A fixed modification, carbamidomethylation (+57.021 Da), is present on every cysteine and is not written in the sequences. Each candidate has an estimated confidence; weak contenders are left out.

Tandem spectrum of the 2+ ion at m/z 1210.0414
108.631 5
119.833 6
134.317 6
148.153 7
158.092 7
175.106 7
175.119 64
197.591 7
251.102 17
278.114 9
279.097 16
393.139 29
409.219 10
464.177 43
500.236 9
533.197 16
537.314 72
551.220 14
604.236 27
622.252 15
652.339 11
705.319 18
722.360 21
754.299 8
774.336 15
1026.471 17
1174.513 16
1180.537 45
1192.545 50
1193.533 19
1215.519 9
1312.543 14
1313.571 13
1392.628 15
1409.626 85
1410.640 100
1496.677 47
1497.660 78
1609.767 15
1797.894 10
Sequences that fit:
1) DYNASASTISPPSSMEEDKFSR, probability 0.99
Formula: C101H155N27O40S
Precursor mass error: +1.5 ppm
Explained intensity: 63%
Backbone bonds with an ion: 12 of 21
Precursor neutral mass: 2418.068 Da
Order not shown by the fragments: D1-Y2, S5-A6, S7-T8, S13-E17, F20-S21
Assignments: 158.092 -> y1-17; 175.119 -> y1; 251.102 -> a2; 278.114 -> int(YN); 279.097 -> b2; 393.139 -> b3; 409.219 -> y3; 464.177 -> b4; 533.197 -> b5-18; 537.314 -> y4; 604.236 -> b6-18; 622.252 -> b6; 652.339 -> y5; 705.319 -> y12^2; 1215.519 -> y10; 1392.628 -> y12-17; 1409.626 -> y12; 1410.640 -> y12 13C; 1496.677 -> y13; 1609.767 -> y14

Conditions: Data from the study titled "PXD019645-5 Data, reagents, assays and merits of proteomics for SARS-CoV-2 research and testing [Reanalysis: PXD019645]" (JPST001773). Protein cleavage by trypsin. Acquisition was done on Orbitrap Fusion Lumos.